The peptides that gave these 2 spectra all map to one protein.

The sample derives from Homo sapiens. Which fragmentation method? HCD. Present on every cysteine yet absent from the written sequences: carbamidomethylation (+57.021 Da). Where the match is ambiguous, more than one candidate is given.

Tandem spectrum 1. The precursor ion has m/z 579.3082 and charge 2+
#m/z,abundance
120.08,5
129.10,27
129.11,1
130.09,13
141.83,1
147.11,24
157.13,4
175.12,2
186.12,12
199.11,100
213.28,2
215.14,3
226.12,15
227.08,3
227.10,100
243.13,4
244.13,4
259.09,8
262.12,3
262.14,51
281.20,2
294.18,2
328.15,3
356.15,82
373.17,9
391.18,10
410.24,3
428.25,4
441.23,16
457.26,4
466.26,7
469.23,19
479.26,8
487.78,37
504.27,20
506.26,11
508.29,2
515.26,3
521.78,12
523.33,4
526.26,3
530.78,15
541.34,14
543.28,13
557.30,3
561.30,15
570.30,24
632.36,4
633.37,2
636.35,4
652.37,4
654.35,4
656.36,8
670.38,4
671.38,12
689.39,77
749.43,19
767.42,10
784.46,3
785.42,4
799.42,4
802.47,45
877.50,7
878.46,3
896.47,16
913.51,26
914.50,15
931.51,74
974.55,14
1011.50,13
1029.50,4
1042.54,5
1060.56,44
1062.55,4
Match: PEEIGKLEDK - 0.99
Assigned peaks: y1-H2O+ at 129.10, y1-NH3+ at 130.09, y1+ at 147.11, int. GK at 186.12, a2+ at 199.11, int. EI-CO at 215.14, b2+ at 227.10, int. EI at 243.13, y2-H2O+ at 244.13, int. EE at 259.09, y2+ at 262.14, a3+ at 328.15, b3+ at 356.15, y3-H2O+ at 373.17, y3+ at 391.18, int. EIGK at 428.25, y8-H2O++ at 457.26, y8++ at 466.26, b4+ at 469.23, y4+ at 504.27, b9++ at 506.26, y9-H2O++ at 521.78, b5+ at 526.26, y9++ at 530.78, precursor-H2O++ at 570.30, y5+ at 632.36, b6+ at 654.35, y6-H2O+ at 671.38, y6+ at 689.39, y7-H2O+ at 784.46, y7+ at 802.47, b8-H2O+ at 878.46, b8+ at 896.47, y8-H2O+ at 913.51, y8+ at 931.51, b9+ at 1011.50, y9-H2O+ at 1042.54, y9+ at 1060.56

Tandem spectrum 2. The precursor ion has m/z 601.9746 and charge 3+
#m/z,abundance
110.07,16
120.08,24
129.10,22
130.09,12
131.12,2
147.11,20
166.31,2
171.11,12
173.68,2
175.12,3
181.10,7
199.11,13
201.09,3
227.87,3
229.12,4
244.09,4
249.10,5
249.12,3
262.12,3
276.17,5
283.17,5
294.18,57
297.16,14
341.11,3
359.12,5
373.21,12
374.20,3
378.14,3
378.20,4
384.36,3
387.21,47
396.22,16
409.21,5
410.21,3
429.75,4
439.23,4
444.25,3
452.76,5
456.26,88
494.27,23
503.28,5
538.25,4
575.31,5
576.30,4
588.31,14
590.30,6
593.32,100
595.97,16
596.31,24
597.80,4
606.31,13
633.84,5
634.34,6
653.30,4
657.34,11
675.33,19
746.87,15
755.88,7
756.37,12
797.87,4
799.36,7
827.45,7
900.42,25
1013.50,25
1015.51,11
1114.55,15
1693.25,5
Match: RIADHPTLTFNEDFK - 0.99
Assigned peaks: immonium H at 110.07, immonium F at 120.08, y1-H2O+ at 129.10, y1-NH3+ at 130.09, y1+ at 147.11, int. PT-CO at 171.11, int. PT-H2O at 181.10, int. PT at 199.11, int. NE at 244.09, int. TF at 249.12, int. FN at 262.12, y2-H2O+ at 276.17, y2+ at 294.18, b5++ at 297.16, int. NED-H2O at 341.11, int. NED at 359.12, b7-H2O++ at 387.21, b7++ at 396.22, y3+ at 409.21, b4-NH3+ at 439.23, b8++ at 452.76, b4+ at 456.26, b9-H2O++ at 494.27, b9++ at 503.28, y4+ at 538.25, b5-H2O+ at 575.31, b5-NH3+ at 576.30, b5+ at 593.32, precursor-H2O+++ at 595.97, precursor-NH3+++ at 596.31, y10-NH3++ at 597.80, y10++ at 606.31, b11++ at 633.84, b11++ iso1 at 634.34, b13-H2O++ at 746.87, b13++ at 755.88, b13++ iso1 at 756.37, y6+ at 799.36, y7+ at 900.42, y8+ at 1013.50, y9+ at 1114.55

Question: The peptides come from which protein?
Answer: Sorting nexin-7 (SNX7, Q9UNH6).

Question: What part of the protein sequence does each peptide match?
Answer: RIADHPTLTFNEDFK (127-141), PEEIGKLEDK (313-322).

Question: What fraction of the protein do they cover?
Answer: They cover 25 of 387 residues (6%).